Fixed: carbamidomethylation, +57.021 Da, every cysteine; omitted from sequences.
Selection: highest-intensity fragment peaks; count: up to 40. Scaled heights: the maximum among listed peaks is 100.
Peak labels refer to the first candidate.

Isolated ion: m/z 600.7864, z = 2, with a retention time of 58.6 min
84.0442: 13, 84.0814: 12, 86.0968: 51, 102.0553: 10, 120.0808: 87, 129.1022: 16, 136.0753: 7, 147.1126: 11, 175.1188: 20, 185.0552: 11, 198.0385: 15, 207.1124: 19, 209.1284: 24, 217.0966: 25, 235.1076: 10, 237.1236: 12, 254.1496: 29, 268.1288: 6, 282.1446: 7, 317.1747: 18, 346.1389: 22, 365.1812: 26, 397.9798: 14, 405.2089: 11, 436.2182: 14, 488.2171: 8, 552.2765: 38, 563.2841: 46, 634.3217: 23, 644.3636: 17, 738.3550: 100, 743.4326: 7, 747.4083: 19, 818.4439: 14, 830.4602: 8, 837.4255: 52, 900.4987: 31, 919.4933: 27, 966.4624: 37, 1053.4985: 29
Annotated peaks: y5 738.3550 | imm(F) 120.0808 | y6 837.4255 | y4 552.2765 | y7 966.4624 | y8 1053.4985 | b2-H2O 217.0966 | b3-H2O 346.1389 | y1 175.1188 | a2 207.1124 | imm(E-H2O) 84.0442 | y3 405.2089 | imm(E) 102.0553 | b2 235.1076 | y4-NH3++ 268.1288
Candidates, best first:
1. FSEVWFTER (99%)
Theoretical neutral mass: 1199.5611 Da
Matched intensity: 51%
Source protein: Malectin domain-containing protein (A0A5K4F9E9)
Organism: Schistosoma mansoni
Order taken from the database: T7-E8

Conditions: The sample analysed here came from Schistosoma mansoni. The digesting enzyme was trypsin. Spectra from Q Exactive HF.